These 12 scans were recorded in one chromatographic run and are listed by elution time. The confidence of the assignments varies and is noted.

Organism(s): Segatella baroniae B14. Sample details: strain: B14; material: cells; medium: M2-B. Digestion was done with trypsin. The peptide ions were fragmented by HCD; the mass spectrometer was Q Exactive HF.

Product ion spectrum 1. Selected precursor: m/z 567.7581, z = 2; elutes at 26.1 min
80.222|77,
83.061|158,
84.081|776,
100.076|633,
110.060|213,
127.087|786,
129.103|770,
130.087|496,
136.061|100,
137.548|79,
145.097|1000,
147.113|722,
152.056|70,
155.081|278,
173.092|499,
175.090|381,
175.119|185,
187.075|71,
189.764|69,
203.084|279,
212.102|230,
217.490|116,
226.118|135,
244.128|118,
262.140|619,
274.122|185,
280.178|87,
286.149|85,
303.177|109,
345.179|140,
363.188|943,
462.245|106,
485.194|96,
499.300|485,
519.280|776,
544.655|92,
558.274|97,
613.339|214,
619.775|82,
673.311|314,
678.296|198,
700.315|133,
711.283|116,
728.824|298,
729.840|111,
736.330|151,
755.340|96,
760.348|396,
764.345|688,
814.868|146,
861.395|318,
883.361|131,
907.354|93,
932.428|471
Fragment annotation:
147.113 → y(1)
673.311 → y(6)
760.348 → y(7)
861.395 → y(8)
932.428 → y(9)
203.084 → b(2)
274.122 → b(3)
129.103 → y(1)-H2O
130.087 → y(1)-NH3
244.128 → y(2)-NH3
175.090 → a(2)
84.081 → immonium K-NH3
Likeliest peptide: AMATSPDEANK 99%
Mass error: -0.6 ppm; Backbone bonds with an ion: 5 of 10; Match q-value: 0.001; Protein match: Uncharacterized protein (PBR_0747, D8DT66); Location: 157-167; Protein's organism: Segatella baroniae

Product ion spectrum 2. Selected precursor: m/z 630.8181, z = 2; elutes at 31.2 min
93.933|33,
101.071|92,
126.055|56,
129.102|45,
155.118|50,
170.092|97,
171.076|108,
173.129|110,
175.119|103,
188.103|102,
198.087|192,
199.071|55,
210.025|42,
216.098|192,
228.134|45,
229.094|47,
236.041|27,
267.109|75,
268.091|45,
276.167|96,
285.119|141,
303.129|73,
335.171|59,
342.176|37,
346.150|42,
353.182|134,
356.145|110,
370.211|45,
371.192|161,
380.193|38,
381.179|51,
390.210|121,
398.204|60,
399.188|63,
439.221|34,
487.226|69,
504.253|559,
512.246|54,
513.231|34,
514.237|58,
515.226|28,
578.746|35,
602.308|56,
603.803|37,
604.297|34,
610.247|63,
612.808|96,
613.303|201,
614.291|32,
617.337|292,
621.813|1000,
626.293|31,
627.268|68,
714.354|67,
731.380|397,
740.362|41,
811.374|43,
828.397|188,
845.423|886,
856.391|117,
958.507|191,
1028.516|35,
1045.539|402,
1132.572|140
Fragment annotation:
175.119 → y(1)
276.167 → y(2)
390.210 → y(3)
504.253 → y(4)
617.337 → y(5)
731.380 → y(6)
845.423 → y(7)
958.507 → y(8)
1045.539 → y(9)
1132.572 → y(10)
216.098 → b(2)
303.129 → b(3)
487.226 → y(4)-NH3
714.354 → y(6)-NH3
828.397 → y(7)-NH3
1028.516 → y(9)-NH3
198.087 → b(2)-H2O
199.071 → b(2)-NH3
285.119 → b(3)-H2O
398.204 → b(4)-H2O
399.188 → b(4)-NH3
512.246 → b(5)-H2O
513.231 → b(5)-NH3
626.293 → b(6)-H2O
627.268 → b(6)-NH3
740.362 → b(7)-NH3
101.071 → a(1)
188.103 → a(2)
621.813 → prec-H2O²⁺
228.134 → int IN
229.094 → int NN
342.176 → int INN
Likeliest peptide: QSSINNINNTR 99%
Mass error: -0.1 ppm; Backbone bonds with an ion: 10 of 10; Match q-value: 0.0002; Protein match: Uncharacterized protein (PBR_1497, D8DTR3); Location: 2087-2097; Protein's organism: Segatella baroniae

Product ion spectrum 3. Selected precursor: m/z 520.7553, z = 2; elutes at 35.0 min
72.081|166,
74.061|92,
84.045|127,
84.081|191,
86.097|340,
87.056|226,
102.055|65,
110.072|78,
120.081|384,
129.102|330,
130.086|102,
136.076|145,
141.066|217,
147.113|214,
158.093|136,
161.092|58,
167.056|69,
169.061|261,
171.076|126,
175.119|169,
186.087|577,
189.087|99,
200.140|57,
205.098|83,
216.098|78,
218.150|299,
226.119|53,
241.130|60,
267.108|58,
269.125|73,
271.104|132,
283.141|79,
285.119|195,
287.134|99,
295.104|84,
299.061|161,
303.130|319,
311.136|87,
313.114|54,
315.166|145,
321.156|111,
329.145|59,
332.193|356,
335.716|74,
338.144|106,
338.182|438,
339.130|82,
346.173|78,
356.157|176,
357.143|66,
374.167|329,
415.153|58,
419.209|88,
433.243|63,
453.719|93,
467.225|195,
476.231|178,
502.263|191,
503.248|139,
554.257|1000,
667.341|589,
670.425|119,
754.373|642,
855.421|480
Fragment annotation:
175.119 → y(1)
338.182 → y(2)
467.225 → y(3)
554.257 → y(4)
667.341 → y(5)
754.373 → y(6)
855.421 → y(7)
186.087 → b(2)
287.134 → b(3)
374.167 → b(4)
321.156 → y(2)-NH3
419.209 → y(7)-H2O²⁺
476.231 → y(8)-H2O²⁺
169.061 → b(2)-NH3
269.125 → b(3)-H2O
356.157 → b(4)-H2O
357.143 → b(4)-NH3
158.093 → a(2)
346.173 → a(4)
161.092 → int TS-CO
171.076 → int TS-H2O
189.087 → int TS
216.098 → int NT
285.119 → int NTS-H2O
303.130 → int NTS
74.061 → immonium T
84.045 → immonium E-H2O
86.097 → immonium L/I
87.056 → immonium N
102.055 → immonium E
136.076 → immonium Y
Likeliest peptide: ANTSISEYR 99%
Mass error: +2.5 ppm; Backbone bonds with an ion: 7 of 8; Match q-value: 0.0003; Protein match: Putative tetratricopeptide repeat domain protein (PBR_1693, D8DVT5); Location: 691-699; Protein's organism: Segatella baroniae

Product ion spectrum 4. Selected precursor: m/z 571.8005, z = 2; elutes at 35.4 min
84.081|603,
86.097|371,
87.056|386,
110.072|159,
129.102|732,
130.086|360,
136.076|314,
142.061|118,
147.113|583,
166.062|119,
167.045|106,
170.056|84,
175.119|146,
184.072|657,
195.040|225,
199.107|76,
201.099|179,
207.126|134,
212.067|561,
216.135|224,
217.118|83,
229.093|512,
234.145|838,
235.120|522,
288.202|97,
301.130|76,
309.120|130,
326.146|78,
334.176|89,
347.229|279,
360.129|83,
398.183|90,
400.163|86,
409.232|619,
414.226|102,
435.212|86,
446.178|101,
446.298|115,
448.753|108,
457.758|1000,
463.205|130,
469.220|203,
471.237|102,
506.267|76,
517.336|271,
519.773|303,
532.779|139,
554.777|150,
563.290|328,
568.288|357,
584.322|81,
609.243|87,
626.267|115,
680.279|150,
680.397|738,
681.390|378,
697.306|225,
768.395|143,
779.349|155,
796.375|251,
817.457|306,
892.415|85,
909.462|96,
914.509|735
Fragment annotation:
147.113 → y(1)
234.145 → y(2)
347.229 → y(3)
446.298 → y(4)
517.336 → y(5)
680.397 → y(6)
817.457 → y(7)
409.232 → y(7)²⁺
914.509 → y(8)
457.758 → y(8)²⁺
229.093 → b(2)
326.146 → b(3)
463.205 → b(4)
626.267 → b(5)
697.306 → b(6)
796.375 → b(7)
909.462 → b(8)
129.102 → y(1)-H2O
130.086 → y(1)-NH3
216.135 → y(2)-H2O
217.118 → y(2)-NH3
448.753 → y(8)-H2O²⁺
506.267 → y(9)-NH3²⁺
212.067 → b(2)-NH3
309.120 → b(3)-NH3
446.178 → b(4)-NH3
609.243 → b(5)-NH3
680.279 → b(6)-NH3
779.349 → b(7)-NH3
87.056 → a(1)
201.099 → a(2)
435.212 → a(4)
563.290 → prec-NH3²⁺
207.126 → int PH-CO
235.120 → int PH
301.130 → int HY
334.176 → int YAV
398.183 → int PHY
469.220 → int PHYA
471.237 → int HYAV
568.288 → int PHYAV
84.081 → immonium K-NH3
86.097 → immonium L/I
110.072 → immonium H
136.076 → immonium Y
Likeliest peptide: NNPHYAVLSK 99%
Mass error: -1.4 ppm; Backbone bonds with an ion: 8 of 9; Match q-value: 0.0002; Protein match: non-reducing end alpha-L-arabinofuranosidase (PBR_2496, D8DZD6); Location: 301-310; Protein's organism: Segatella baroniae

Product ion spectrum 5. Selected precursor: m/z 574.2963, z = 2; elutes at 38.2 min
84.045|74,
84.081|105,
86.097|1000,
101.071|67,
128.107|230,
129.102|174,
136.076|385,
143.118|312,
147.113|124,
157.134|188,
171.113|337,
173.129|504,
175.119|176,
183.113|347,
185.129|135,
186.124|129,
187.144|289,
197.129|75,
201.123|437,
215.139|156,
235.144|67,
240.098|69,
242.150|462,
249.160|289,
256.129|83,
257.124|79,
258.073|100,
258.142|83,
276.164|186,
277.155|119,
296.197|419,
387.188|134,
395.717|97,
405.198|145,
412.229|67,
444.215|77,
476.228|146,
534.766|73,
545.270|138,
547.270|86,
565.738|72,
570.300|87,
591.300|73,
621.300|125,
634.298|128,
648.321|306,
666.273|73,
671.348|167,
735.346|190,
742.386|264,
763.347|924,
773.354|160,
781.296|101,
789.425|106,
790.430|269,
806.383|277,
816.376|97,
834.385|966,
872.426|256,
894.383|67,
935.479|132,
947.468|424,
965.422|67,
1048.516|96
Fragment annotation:
147.113 → y(1)
405.198 → y(3)
591.300 → y(5)
648.321 → y(6)
763.347 → y(7)
834.385 → y(8)
947.468 → y(9)
1048.516 → y(10)
201.123 → b(2)
129.102 → y(1)-H2O
258.142 → y(2)-H2O
387.188 → y(3)-H2O
816.376 → y(8)-H2O
183.113 → b(2)-H2O
296.197 → b(3)-H2O
173.129 → a(2)
157.134 → int LA-CO
185.129 → int LA
187.144 → int TL-CO
197.129 → int TL-H2O
215.139 → int TL
84.045 → immonium E-H2O
84.081 → immonium K-NH3
86.097 → immonium L/I
Likeliest peptide: VTLADGSVEEK 99%
Mass error: +1.1 ppm; Backbone bonds with an ion: 8 of 10; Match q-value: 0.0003; Protein match: Putative RagB/SusD domain protein (PBR_0605, D8DZJ9); Location: 385-395; Protein's organism: Segatella baroniae

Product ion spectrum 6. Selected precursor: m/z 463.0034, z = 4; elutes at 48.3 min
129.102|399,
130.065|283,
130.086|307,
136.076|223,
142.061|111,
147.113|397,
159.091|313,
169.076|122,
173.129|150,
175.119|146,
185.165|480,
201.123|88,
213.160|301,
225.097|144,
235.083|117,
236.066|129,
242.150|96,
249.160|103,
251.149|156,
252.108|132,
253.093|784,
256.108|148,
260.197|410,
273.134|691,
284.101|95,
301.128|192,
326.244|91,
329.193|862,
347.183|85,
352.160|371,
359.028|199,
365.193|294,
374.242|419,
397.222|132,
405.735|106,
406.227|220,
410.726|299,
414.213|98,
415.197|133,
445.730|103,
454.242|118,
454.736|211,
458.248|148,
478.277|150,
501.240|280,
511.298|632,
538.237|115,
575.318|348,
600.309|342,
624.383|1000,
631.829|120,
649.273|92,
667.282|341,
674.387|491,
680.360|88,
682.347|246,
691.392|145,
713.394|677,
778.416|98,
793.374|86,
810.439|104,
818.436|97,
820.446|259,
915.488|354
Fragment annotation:
175.119 → y(1)
818.436 → y(7)
915.488 → y(8)
458.248 → y(8)²⁺
713.394 → y(6)-H2O
631.829 → y(11)-NH3²⁺
680.360 → b(6)-H2O
Likeliest peptide: QQLSIQVHPSDEIAKR 60%
Another precursor seems to contribute: DHVWELK, charge 2, m/z 463.74; its peaks: y(1) 147.113, b(2) 253.093, y(2) 260.197, b(3) 352.160, b(4) 538.237, y(4) 575.318, b(5) 667.282, y(5) 674.387

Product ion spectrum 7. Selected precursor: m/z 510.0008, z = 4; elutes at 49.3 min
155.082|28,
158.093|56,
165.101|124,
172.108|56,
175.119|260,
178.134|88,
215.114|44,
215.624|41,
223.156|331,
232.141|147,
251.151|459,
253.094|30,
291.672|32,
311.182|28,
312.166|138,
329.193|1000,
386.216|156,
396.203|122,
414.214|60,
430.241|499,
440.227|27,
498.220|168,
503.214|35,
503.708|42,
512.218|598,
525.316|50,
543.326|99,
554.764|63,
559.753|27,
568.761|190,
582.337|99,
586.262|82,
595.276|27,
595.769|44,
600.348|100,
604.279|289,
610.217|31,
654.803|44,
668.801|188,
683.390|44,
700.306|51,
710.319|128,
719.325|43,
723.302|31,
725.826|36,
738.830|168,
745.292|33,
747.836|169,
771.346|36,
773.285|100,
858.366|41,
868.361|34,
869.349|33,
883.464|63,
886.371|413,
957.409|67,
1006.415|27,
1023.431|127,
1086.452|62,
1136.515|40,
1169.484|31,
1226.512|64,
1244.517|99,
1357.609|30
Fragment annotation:
175.119 → y(1)
232.141 → y(2)
329.193 → y(3)
165.101 → y(3)²⁺
430.241 → y(4)
215.624 → y(4)²⁺
543.326 → y(5)
600.348 → y(6)
251.151 → b(2)
414.214 → b(3)
586.262 → b(5)
700.306 → b(6)
771.346 → b(7)
886.371 → b(8)
1023.431 → b(9)
512.218 → b(9)²⁺
1136.515 → b(10)
568.761 → b(10)²⁺
604.279 → b(11)²⁺
668.801 → b(12)²⁺
719.325 → b(13)²⁺
747.836 → b(14)²⁺
158.093 → y(1)-NH3
215.114 → y(2)-NH3
311.182 → y(3)-H2O
312.166 → y(3)-NH3
525.316 → y(5)-H2O
582.337 → y(6)-H2O
291.672 → y(6)-H2O²⁺
683.390 → y(7)-H2O
883.464 → y(9)-H2O
396.203 → b(3)-H2O
868.361 → b(8)-H2O
869.349 → b(8)-NH3
503.214 → b(9)-H2O²⁺
503.708 → b(9)-NH3²⁺
559.753 → b(10)-H2O²⁺
595.276 → b(11)-H2O²⁺
595.769 → b(11)-NH3²⁺
710.319 → b(13)-H2O²⁺
738.830 → b(14)-H2O²⁺
223.156 → a(2)
386.216 → a(3)
155.082 → int PG
253.094 → int DH
Likeliest peptide: HLYGDNADHIAETGLTPGR 99%
Mass error: +1.4 ppm; Backbone bonds with an ion: 16 of 18; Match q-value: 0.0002; Protein match: Putative lipoprotein (PBR_0364, D8DY15); Location: 389-407; Protein's organism: Segatella baroniae

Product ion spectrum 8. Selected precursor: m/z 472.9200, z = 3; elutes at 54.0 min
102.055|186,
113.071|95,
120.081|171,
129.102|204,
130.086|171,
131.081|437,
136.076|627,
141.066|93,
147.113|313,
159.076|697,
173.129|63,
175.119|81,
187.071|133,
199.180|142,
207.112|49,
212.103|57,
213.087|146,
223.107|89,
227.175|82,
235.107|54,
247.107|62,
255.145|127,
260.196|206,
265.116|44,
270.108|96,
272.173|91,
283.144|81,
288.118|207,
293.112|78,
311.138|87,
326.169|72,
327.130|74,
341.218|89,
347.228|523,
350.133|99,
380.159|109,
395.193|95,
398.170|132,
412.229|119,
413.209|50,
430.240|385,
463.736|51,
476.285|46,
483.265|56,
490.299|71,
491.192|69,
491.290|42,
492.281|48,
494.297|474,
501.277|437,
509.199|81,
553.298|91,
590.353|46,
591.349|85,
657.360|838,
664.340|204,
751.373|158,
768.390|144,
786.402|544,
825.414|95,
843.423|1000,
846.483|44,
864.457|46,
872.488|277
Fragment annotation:
175.119 → y(1)
272.173 → y(2)
430.240 → y(4)
501.277 → y(5)
664.340 → y(6)
751.373 → y(7)
864.457 → y(8)
227.175 → b(2)
341.218 → b(3)
553.298 → b(5)
255.145 → y(2)-NH3
412.229 → y(4)-H2O
207.112 → y(4)-NH3²⁺
483.265 → y(5)-H2O
199.180 → a(2)
326.169 → int PDI
327.130 → int NPD
136.076 → immonium Y
Likeliest peptide: IINPDISYAGTPR 99%
Mass error: -1.9 ppm; Backbone bonds with an ion: 9 of 12; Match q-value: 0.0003; Protein match: Putative outer membrane protein (PBR_0535, D8DZS0); Location: 17-29; Protein's organism: Segatella baroniae
Another precursor seems to contribute: TGEYFSLK, charge 2, m/z 472.74; its peaks: y(1) 147.113, b(2) 159.076, y(2) 260.196, b(3) 288.118, y(3) 347.228, y(4) 494.297, y(5) 657.360, y(6) 786.402, y(7) 843.423

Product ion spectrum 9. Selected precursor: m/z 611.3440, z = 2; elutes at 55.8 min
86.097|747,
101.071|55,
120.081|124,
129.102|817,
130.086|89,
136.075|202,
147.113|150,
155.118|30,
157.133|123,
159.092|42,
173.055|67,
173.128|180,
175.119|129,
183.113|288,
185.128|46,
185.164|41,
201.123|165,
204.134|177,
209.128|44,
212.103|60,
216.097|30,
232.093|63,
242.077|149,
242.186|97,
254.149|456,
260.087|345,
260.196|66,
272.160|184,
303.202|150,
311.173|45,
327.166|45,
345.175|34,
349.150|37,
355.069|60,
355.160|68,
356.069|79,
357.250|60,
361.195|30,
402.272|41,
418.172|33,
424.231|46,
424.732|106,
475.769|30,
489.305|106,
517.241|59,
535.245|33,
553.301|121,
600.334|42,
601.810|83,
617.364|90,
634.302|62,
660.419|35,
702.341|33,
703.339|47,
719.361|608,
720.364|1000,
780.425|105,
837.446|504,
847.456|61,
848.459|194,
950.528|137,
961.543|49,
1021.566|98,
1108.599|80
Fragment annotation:
147.113 → y(1)
204.134 → y(2)
303.202 → y(3)
402.272 → y(4)
489.305 → y(5)
617.364 → y(6)
780.425 → y(7)
837.446 → y(8)
950.528 → y(9)
475.769 → y(9)²⁺
1021.566 → y(10)
1108.599 → y(11)
201.123 → b(2)
272.160 → b(3)
129.102 → y(1)-H2O
130.086 → y(1)-NH3
600.334 → y(6)-NH3
183.113 → b(2)-H2O
254.149 → b(3)-H2O
173.128 → a(2)
157.133 → int AL-CO
185.128 → int AL
216.097 → int QS
349.150 → int GYQ
86.097 → immonium L/I
101.071 → immonium Q
136.075 → immonium Y
Likeliest peptide: LSALGYQSVVGK 99%
Mass error: -2.5 ppm; Backbone bonds with an ion: 11 of 11; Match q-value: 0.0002; Protein match: Beta-hexosaminidase bacterial type N-terminal domain-containing protein (PBR_1224, D8DV24); Location: 47-58; Protein's organism: Segatella baroniae

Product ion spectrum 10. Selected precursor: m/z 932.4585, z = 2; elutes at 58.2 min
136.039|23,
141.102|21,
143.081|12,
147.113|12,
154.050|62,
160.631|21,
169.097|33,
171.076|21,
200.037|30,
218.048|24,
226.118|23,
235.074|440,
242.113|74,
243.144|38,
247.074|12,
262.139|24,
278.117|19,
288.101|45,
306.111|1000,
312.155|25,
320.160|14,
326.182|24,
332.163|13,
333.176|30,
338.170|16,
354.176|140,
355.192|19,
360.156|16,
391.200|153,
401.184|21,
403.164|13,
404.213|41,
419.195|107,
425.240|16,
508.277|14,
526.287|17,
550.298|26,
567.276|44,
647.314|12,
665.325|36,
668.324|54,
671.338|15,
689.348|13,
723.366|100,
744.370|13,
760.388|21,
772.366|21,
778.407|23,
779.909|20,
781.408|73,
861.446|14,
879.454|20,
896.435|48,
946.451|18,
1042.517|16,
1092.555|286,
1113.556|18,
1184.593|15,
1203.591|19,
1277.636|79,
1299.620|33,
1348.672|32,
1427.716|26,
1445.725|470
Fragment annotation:
147.113 → y(1)
262.139 → y(2)
333.176 → y(3)
404.213 → y(4)
567.276 → y(5)
668.324 → y(6)
781.408 → y(7)
896.435 → y(8)
1092.555 → y(10)
1277.636 → y(12)
1348.672 → y(13)
1445.725 → y(14)
723.366 → y(14)²⁺
779.909 → y(15)²⁺
235.074 → b(2)
306.111 → b(3)
419.195 → b(4)
772.366 → b(8)
1203.591 → y(11)-NH3
1427.716 → y(14)-H2O
171.076 → b(2)-CH4SO
242.113 → b(3)-CH4SO
288.101 → b(3)-H2O
401.184 → b(4)-H2O
278.117 → a(3)
391.200 → a(4)
744.370 → a(8)
141.102 → int PA-CO
143.081 → int AA
169.097 → int PA
226.118 → int QP
312.155 → int PVD
332.163 → int M(ox)AL
354.176 → int PAGQ
425.240 → int PVDL
526.287 → int PVDLT
550.298 → int PAGQPV
689.348 → int PVDLTY
Likeliest peptide: SM(ox)ALPAGQPVDLTYAADK 99%
Mass error: -3.2 ppm; Backbone bonds with an ion: 14 of 17; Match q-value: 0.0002; Protein match: Probable periplasmic serine endoprotease DegP-like (htrA, D8DWJ3); Location: 33-50; Protein's organism: Segatella baroniae

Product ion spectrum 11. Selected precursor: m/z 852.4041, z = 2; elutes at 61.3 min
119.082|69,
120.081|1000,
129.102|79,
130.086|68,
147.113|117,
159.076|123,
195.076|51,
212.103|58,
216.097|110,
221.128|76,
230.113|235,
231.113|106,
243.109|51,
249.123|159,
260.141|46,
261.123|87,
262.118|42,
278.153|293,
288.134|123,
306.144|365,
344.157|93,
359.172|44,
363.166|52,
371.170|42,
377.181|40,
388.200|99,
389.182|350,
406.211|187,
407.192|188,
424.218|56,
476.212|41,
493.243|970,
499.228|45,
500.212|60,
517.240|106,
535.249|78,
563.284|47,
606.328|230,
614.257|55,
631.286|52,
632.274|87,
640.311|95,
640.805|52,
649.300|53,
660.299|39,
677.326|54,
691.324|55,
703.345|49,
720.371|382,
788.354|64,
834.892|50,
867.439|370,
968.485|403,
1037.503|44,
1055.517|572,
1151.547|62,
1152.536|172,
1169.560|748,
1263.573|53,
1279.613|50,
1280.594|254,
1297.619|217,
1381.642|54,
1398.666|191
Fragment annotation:
147.113 → y(1)
278.153 → y(2)
406.211 → y(3)
493.243 → y(4)
606.328 → y(5)
720.371 → y(6)
867.439 → y(7)
968.485 → y(8)
1055.517 → y(9)
1169.560 → y(10)
1297.619 → y(11)
1398.666 → y(12)
159.076 → b(2)
306.144 → b(3)
407.192 → b(4)
535.249 → b(5)
129.102 → y(1)-H2O
130.086 → y(1)-NH3
260.141 → y(2)-H2O
261.123 → y(2)-NH3
388.200 → y(3)-H2O
476.212 → y(4)-NH3
703.345 → y(6)-NH3
1037.503 → y(9)-H2O
1151.547 → y(10)-H2O
1152.536 → y(10)-NH3
1279.613 → y(11)-H2O
640.311 → y(11)-H2O²⁺
640.805 → y(11)-NH3²⁺
1381.642 → y(12)-NH3
691.324 → y(12)-NH3²⁺
288.134 → b(3)-H2O
389.182 → b(4)-H2O
517.240 → b(5)-H2O
631.286 → b(6)-H2O
1280.594 → b(12)-H2O
212.103 → int TQ-H2O
216.097 → int SQ
221.128 → int FT-CO
230.113 → int TQ
231.113 → int FT-H2O
243.109 → int QN
249.123 → int FT
262.118 → int FN
344.157 → int TQN
359.172 → int FTQ-H2O
363.166 → int TFN
377.181 → int FTQ
120.081 → immonium F
Likeliest peptide: TGFTQNSTFNISQMK 99%
Mass error: -2.8 ppm; Backbone bonds with an ion: 13 of 14; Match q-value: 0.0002; Protein match: Putative membrane protein (PBR_2390, D8DUB4); Location: 353-367; Protein's organism: Segatella baroniae

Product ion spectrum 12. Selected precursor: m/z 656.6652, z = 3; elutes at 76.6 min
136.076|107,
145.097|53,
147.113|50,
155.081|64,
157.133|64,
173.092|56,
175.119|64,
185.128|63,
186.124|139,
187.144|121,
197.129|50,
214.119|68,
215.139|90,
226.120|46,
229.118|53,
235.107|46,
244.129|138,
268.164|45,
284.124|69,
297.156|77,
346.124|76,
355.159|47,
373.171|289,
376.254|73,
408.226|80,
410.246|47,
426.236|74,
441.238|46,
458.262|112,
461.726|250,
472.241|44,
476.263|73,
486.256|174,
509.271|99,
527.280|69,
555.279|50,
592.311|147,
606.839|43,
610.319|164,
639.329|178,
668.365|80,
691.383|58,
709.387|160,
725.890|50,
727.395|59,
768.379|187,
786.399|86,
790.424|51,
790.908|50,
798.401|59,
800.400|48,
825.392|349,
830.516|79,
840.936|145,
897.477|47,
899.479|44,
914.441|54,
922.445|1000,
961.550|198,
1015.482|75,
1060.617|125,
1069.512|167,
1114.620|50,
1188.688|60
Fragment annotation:
175.119 → y(1)
476.263 → y(4)
639.329 → y(5)
825.392 → y(7)
922.445 → y(8)
461.726 → y(8)²⁺
1069.512 → y(9)
214.119 → b(2)
786.399 → b(8)
899.479 → b(9)
297.156 → b(3)-H2O
186.124 → a(2)
155.081 → int PG
157.133 → int AL-CO
185.128 → int AL
187.144 → int TI-CO
197.129 → int TI-H2O
215.139 → int TI
235.107 → int YA
284.124 → int PGE
136.076 → immonium Y
Likeliest peptide: NVTITGEALFPGEYAMVR 99%
Mass error: -4.3 ppm; Backbone bonds with an ion: 8 of 17; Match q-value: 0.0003; Protein match: Putative polysaccharide biosynthesis protein (PBR_2420, D8DUM1); Location: 534-551; Protein's organism: Segatella baroniae